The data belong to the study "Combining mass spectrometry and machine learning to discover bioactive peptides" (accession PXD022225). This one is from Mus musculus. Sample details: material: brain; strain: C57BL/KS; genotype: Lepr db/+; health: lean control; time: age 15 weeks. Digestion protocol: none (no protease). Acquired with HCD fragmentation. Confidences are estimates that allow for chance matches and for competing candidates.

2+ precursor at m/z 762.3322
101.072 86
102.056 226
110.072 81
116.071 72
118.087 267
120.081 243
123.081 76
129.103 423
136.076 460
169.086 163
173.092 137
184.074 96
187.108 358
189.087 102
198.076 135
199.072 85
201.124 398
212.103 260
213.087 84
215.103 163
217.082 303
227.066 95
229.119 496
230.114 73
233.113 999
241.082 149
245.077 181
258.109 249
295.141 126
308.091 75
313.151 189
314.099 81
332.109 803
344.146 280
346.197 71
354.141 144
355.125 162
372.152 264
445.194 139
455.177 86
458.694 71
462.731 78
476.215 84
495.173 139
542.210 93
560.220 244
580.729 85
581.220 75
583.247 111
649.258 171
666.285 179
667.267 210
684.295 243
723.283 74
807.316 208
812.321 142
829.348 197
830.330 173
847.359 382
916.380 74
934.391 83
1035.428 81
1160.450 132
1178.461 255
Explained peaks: 233.113 = y2; 332.109 = int. SED; 229.119 = int. DL; 136.076 = imm. Y; 201.124 = int. DL-CO; 847.359 = b7; 217.082 = int. SE; 344.146 = int. DLD; 118.087 = y1; 372.152 = b3; 212.103 = int. NP; 1178.461 = b10; 258.109 = b2; 684.295 = b6; 102.056 = imm. E; 667.267 = b6-NH3; 829.348 = b7-H2O; 313.151 = int. PNT; 245.077 = int. ED; 666.285 = b6-H2O; 830.330 = b7-NH3; 215.103 = y2-H2O; 355.125 = b3-NH3; 241.082 = b2-NH3; 354.141 = b3-H2O; 445.194 = int. SEDL; 495.173 = int. YSED; 1160.450 = b10-H2O; 295.141 = int. PNT-H2O; 583.247 = b5; 189.087 = int. SE-CO; 227.066 = int. ED-H2O; 101.072 = a1; 199.072 = int. SE-H2O; 476.215 = int. PNTY; 934.391 = b8; 314.099 = int. SED-H2O; 916.380 = b8-H2O; 230.114 = a2; 346.197 = y3
Possible identities:
- QENPNTYSEDLDV | almost certain, 99%
Mods: none
Elemental formula: C63H94N16O28
Monoisotopic mass: 1522.6423 Da
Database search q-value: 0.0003
Protein match: Proenkephalin-B (Pdyn, O35417)
Residues: 236-248
Organism: Mus musculus
Residues the ladder does not order: Q1-E2, P4-N5, E9-D10